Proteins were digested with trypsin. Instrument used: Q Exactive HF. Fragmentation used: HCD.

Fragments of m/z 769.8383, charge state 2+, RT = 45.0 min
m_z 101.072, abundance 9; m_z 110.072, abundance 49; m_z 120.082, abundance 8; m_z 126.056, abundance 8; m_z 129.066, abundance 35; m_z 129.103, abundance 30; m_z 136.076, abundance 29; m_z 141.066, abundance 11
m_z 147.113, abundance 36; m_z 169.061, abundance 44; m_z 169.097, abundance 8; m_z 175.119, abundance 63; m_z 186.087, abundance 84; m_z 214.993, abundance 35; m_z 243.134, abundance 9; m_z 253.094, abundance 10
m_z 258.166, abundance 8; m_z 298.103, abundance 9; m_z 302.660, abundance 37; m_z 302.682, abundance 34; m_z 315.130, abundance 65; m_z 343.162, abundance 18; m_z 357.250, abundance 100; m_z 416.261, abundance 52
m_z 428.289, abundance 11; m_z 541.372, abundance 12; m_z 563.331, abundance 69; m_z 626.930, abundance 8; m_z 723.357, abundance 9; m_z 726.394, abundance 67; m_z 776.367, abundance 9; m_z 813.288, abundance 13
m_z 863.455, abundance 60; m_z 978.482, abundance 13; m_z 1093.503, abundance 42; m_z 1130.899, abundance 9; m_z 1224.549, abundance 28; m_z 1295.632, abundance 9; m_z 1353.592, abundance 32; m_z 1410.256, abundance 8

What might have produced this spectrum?
GQEMDDHYFGAIR (near certain)

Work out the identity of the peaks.
175.12 (y1), 416.26 (y4), 563.33 (y5), 726.39 (y6), 863.46 (y7), 978.48 (y8), 1093.50 (y9), 1224.55 (y10), 1353.59 (y11), 186.09 (b2), 315.13 (b3), 813.29 (b7), 169.06 (b2-NH3), 298.10 (b3-NH3), 129.07 (int GA), 253.09 (int DH), 101.07 (Q immonium), 110.07 (H immonium), 120.08 (F immonium), 136.08 (Y immonium)

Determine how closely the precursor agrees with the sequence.
The computed m/z is 769.8383; the error is therefore 0.0 ppm.

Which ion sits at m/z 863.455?
The ion y7 gives the peak at m/z 863.455; it corresponds to the last 7 residues (HYFGAIR), charge 1+.

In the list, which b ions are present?
b2, b3 and b7.